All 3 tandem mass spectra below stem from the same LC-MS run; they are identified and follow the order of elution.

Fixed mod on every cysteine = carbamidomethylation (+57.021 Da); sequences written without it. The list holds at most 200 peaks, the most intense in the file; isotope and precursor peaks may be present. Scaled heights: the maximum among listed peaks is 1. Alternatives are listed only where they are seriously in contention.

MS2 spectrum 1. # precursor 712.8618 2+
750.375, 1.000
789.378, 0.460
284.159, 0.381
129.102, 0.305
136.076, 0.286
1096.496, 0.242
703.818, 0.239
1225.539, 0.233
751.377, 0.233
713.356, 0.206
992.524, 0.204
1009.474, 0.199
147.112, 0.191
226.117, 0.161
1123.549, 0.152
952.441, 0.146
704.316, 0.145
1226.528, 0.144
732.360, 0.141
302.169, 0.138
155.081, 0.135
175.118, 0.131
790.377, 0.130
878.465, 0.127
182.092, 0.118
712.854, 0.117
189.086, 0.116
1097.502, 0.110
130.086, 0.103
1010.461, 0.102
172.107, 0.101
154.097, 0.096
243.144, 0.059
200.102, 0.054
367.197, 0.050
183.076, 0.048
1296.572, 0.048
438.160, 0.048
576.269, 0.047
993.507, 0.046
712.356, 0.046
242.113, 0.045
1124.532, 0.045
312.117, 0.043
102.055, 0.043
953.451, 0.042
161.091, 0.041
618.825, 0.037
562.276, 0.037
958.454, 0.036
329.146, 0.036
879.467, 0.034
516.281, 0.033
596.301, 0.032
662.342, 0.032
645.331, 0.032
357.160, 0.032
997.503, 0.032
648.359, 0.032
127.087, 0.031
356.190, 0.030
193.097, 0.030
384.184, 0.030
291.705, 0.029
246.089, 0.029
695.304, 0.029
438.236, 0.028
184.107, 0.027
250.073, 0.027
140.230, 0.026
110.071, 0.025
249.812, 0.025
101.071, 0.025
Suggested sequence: TSLMNKPGSAAGYK - 99%
Modifications: none
Calculated mass: 1423.7129 Da
Cleavages seen: 10 of 13
Identified fragments: 750.38 is y8 | 284.16 is b3-H2O | 129.10 is y1-H2O | 136.08 is imm. Y | 751.38 is y8+i | 992.52 is y10 | 147.11 is y1 | 1123.55 is y11 | 732.36 is y8-H2O | 302.17 is b3 | 155.08 is int. PG | 878.47 is y9 | 189.09 is b2 | 130.09 is y1-NH3 | 243.14 is int. NK | 200.10 is int. AAG | 367.20 is y3 | 242.11 is int. PGS | 161.09 is a2 | 618.83 is y12(2+) | 562.28 is y11(2+) | 879.47 is y9+i | 596.30 is y6 | 662.34 is y13(2+) | 127.09 is int. PG-CO | 384.18 is int. PGSAA | 246.09 is int. MN | 438.24 is y4

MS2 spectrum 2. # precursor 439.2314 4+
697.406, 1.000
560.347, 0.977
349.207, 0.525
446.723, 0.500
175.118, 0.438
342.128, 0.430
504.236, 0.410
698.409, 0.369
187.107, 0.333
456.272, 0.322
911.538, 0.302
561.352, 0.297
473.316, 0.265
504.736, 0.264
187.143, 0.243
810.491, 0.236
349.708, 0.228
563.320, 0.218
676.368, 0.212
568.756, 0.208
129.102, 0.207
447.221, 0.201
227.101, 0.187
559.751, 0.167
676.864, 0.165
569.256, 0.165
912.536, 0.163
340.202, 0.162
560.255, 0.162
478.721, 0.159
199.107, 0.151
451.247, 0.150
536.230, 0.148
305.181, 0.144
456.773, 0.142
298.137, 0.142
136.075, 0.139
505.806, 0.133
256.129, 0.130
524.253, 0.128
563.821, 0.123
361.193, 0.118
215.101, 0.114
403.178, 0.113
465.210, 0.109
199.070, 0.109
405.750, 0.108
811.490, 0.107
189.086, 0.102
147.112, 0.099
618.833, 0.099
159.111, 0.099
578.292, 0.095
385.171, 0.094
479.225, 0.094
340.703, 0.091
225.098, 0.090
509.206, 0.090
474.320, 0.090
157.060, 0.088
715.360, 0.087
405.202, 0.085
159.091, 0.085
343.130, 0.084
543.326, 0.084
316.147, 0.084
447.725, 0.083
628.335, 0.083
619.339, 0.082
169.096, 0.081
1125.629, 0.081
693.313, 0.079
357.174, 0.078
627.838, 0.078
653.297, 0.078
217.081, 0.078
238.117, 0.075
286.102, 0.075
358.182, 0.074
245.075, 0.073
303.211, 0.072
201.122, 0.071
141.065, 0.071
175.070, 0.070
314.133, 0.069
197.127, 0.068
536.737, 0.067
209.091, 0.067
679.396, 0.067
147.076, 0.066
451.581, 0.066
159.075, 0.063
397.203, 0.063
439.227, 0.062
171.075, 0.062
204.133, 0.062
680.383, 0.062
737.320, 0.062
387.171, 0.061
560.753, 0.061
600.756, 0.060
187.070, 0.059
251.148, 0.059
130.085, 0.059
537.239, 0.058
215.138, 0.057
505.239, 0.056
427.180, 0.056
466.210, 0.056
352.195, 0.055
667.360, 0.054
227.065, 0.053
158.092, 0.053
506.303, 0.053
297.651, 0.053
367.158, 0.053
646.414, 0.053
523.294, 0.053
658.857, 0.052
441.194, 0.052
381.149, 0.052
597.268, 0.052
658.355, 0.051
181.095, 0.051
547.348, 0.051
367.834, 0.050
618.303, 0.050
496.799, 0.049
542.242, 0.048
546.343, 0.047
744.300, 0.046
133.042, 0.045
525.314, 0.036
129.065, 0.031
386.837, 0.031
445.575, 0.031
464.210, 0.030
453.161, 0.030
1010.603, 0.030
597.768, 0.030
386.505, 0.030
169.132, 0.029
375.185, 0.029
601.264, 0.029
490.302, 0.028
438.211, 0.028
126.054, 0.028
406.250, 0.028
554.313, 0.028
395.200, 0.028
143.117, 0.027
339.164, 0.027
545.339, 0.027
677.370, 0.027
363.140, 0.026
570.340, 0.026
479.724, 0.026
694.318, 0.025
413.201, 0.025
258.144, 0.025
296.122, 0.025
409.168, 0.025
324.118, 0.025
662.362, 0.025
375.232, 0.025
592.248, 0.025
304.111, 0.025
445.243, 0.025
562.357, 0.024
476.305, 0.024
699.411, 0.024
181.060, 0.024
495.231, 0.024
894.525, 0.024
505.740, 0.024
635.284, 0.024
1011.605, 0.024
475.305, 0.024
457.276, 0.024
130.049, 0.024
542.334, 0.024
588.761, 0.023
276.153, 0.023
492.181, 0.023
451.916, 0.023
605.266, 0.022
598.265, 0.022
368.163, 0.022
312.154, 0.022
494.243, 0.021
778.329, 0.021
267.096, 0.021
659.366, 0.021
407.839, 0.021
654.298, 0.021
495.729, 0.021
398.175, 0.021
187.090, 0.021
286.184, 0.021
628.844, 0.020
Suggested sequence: VSSEPEDVTIHSGLKR - 99%
Modifications: none
Calculated mass: 1752.9006 Da
Cleavages seen: 12 of 15
Identified fragments: 697.41 is y6 | 560.35 is y5 | 349.21 is y6(2+) | 175.12 is y1 | 342.13 is int. PED | 698.41 is y6+i | 187.11 is b2 | 456.27 is y8(2+) | 911.54 is y8 | 561.35 is y5+i | 473.32 is y4 | 187.14 is int. TI-CO | 810.49 is y7 | 349.71 is y6(2+)+i | 563.32 is y10(2+) | 676.37 is y12(2+) | 227.10 is int. EP | 676.86 is y12(2+)+i | 912.54 is y8+i | 340.20 is y6-H2O(2+) | 199.11 is int. EP-CO | 451.25 is y12(3+) | 456.77 is y8(2+)+i | 298.14 is int. DVT-H2O | 505.81 is y9(2+) | 256.13 is b3-H2O | 563.82 is y10(2+)+i | 215.10 is int. DV | 403.18 is b4 | 199.07 is int. SE-H2O | 405.75 is y7(2+) | 811.49 is y7+i | 189.09 is int. SE-CO | 618.83 is y11-H2O(2+) | 159.11 is a2 | 385.17 is b4-H2O | 340.70 is y6-H2O(2+)+i | 225.10 is int. HS | 474.32 is y4+i | 157.06 is int. SS-H2O | 343.13 is int. PED+i | 543.33 is y5-NH3 | 316.15 is int. DVT | 628.34 is y11(2+)+i | 619.34 is y11-H2O(2+)+i | 169.10 is b2-H2O | 1125.63 is y10 | 627.84 is y11(2+) | 217.08 is int. SE | 286.10 is int. SSE-H2O | 245.08 is int. ED | 303.21 is y2 | 201.12 is int. VT | 175.07 is int. SS | 314.13 is int. SEP | 197.13 is int. TI-H2O | 209.09 is int. EP-H2O | 679.40 is y6-H2O | 147.08 is int. SS-CO | 451.58 is y12(3+)+i | 439.23 is parent(4+) | 680.38 is y6-NH3 | 251.15 is int. IH | 215.14 is int. TI | 352.20 is int. TIH | 667.36 is y12-H2O(2+) | 227.07 is int. ED-H2O | 158.09 is y1-NH3 | 506.30 is y9(2+)+i | 441.19 is int. PEDV | 496.80 is y9-H2O(2+) | 542.24 is int. PEDVT | 744.30 is b7 | 1010.60 is y9 | 375.19 is a4 | 406.25 is y7(2+)+i | 554.31 is y10-H2O(2+) | 395.20 is int. IHSG | 677.37 is y12(2+)+2i | 258.14 is int. SGL | 296.12 is int. SEP-H2O | 324.12 is int. PED-H2O | 304.11 is int. SSE | 562.36 is y5+2i | 699.41 is y6+2i | 1011.61 is y9+i | 457.28 is y8(2+)+2i | 542.33 is y5-H2O | 451.92 is y12(3+)+2i | 286.18 is y2-NH3

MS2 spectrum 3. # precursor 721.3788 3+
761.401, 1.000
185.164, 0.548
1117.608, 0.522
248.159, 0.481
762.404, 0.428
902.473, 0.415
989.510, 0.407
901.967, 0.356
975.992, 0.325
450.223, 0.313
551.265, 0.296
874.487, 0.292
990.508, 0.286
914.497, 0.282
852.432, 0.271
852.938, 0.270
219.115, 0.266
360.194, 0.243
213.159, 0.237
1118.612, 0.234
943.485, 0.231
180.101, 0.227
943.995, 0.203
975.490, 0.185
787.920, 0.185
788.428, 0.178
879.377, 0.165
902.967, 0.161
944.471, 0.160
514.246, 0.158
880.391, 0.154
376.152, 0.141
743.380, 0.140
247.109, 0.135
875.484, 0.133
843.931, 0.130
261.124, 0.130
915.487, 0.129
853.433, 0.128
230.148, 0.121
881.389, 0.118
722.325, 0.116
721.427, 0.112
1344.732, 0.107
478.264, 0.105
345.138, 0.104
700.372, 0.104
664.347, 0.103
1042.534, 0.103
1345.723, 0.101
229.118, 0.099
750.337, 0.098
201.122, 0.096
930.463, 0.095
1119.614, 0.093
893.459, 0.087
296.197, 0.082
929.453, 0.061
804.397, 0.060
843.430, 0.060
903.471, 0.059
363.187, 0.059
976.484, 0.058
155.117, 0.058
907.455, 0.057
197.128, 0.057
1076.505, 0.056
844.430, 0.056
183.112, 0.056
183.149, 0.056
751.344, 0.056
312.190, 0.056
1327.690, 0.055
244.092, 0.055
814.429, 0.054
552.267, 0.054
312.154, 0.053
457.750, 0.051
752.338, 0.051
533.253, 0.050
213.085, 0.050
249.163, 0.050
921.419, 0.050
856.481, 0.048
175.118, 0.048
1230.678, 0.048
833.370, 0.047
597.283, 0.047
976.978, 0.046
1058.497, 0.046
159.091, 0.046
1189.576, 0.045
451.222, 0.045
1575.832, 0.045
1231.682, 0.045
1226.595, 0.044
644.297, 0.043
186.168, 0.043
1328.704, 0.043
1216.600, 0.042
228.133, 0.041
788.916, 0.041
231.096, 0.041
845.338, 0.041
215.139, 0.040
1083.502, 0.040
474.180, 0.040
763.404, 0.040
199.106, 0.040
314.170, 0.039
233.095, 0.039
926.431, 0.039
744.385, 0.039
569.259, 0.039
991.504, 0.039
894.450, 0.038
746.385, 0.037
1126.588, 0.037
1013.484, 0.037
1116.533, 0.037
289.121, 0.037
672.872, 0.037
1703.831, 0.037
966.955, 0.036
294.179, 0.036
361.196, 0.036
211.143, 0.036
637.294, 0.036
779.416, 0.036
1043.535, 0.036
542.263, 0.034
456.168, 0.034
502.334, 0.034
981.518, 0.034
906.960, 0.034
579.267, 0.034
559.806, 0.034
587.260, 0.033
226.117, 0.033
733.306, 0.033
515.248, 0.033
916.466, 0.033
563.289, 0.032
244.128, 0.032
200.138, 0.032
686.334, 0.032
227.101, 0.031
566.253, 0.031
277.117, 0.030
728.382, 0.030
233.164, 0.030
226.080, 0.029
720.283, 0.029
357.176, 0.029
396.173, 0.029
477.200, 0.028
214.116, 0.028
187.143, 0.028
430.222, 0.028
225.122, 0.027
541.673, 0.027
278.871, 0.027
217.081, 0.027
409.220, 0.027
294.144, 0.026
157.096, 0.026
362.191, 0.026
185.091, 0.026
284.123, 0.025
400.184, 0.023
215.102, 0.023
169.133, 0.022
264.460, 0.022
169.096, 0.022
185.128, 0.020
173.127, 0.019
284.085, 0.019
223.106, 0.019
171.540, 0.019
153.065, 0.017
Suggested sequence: VLM[Oxidation]VETENIKDLPLTSDTK - 99%
Modifications: oxidation on M3
Calculated mass: 2161.1188 Da
Cleavages seen: 15 of 18
Identified fragments: 761.40 is y7 | 185.16 is a2 | 1117.61 is y10 | 248.16 is y2 | 762.40 is y7+i | 902.47 is y16(2+)+i | 989.51 is y9 | 901.97 is y16(2+) | 975.99 is y17(2+)+i | 450.22 is y4 | 551.27 is y5 | 874.49 is y8 | 990.51 is y9+i | 852.43 is y15(2+) | 852.94 is y15(2+)+i | 219.12 is int. M[Oxidation]V-CO | 360.19 is b3 | 213.16 is b2 | 1118.61 is y10+i | 943.49 is y17-CH4SO(2+) | 944.00 is y17-CH4SO(2+)+i | 975.49 is y17(2+) | 787.92 is y14(2+) | 788.43 is y14(2+)+i | 902.97 is y16(2+)+2i | 514.25 is int. PLTSD | 376.15 is int. M[Oxidation]VE | 247.11 is int. M[Oxidation]V | 875.48 is y8+i | 843.93 is y15-NH3(2+) | 261.12 is int. LM[Oxidation] | 853.43 is y15(2+)+2i | 230.15 is y2-H2O | 1344.73 is y12 | 345.14 is int. TEN | 664.35 is y6 | 229.12 is int. VE | 201.12 is int. VE-CO | 1119.61 is y10+2i | 893.46 is y16-NH3(2+) | 296.20 is b3-CH4SO | 843.43 is y15-H2O(2+) | 903.47 is y16(2+)+3i | 363.19 is y3 | 197.13 is int. LT-H2O | 844.43 is y15-NH3(2+)+i | 183.15 is int. LP-CO | 312.19 is int. PLT | 1327.69 is y12-NH3 | 244.09 is int. EN | 552.27 is y5+i | 533.25 is y5-H2O | 213.09 is int. ET-H2O | 249.16 is y2+i | 856.48 is y8-H2O | 1230.68 is y11 | 451.22 is y4+i | 1231.68 is y11+i | 186.17 is a2+i | 1328.70 is y12-NH3+i | 228.13 is int. NI | 231.10 is int. ET | 215.14 is int. LT | 474.18 is int. ETEN | 763.40 is y7+2i | 991.50 is y9+2i | 672.87 is y12(2+) | 294.18 is int. PLT-H2O | 361.20 is b3+i | 211.14 is int. LP | 981.52 is b9-CH4SO | 515.25 is int. PLTSD+i | 244.13 is int. KD | 200.14 is int. NI-CO | 728.38 is y13-H2O(2+) | 226.08 is int. EN-H2O | 357.18 is int. ENI | 477.20 is int. M[Oxidation]VET | 187.14 is int. LT-CO | 217.08 is int. DT

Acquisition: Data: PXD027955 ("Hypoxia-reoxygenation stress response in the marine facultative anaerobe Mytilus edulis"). organism=Mytilus edulis. Sample details: material: digestive gland mitochondria; extract: phosphoprotein enrichment; treatment: hypoxia-reoxygenation (10 min anoxia, 15 min reoxygenation). Digestion of the proteins employed trypsin. Data were collected on Q Exactive.